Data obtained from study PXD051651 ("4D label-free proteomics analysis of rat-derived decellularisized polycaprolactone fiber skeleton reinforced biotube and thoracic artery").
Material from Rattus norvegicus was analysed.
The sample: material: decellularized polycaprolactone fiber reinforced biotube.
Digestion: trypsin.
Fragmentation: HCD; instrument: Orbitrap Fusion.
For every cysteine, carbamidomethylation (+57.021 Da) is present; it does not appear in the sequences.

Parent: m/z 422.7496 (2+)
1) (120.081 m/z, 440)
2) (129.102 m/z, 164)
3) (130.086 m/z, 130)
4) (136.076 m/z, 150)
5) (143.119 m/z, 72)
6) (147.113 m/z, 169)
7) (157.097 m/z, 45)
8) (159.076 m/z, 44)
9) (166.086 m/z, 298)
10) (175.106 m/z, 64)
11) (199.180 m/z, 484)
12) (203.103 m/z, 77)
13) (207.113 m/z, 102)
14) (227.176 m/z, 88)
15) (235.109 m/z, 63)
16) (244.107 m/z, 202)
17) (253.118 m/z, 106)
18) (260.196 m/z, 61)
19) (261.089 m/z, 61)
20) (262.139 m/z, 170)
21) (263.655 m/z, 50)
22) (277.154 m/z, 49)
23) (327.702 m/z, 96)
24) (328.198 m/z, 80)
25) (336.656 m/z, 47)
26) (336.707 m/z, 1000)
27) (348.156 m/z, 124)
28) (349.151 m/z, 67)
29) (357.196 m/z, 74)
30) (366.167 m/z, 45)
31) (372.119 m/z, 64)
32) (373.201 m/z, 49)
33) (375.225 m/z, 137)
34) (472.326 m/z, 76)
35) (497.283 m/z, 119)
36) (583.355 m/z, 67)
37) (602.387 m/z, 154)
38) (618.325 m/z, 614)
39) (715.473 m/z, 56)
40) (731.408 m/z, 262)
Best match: IIGWLDK - 98%
Formula: C41H65N9O10; Calculated mass: 843.4854 Da; Share of listed intensity explained: 37%; Backbone bonds with an ion: 5 of 6; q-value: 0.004; Protein match: Myosin-4 (Myh4, Q29RW1); Residues: 593-599; Taxon: Rattus norvegicus; Order not shown by the fragments: G3-W4
Ion assignments: {"y5": 618.325, "a2": 199.180, "y6": 731.408, "y2": 262.139, "y1": 147.113, "y1-H2O": 129.102, "y3": 375.225, "y1-NH3": 130.086, "b2": 227.176, "b5": 583.355}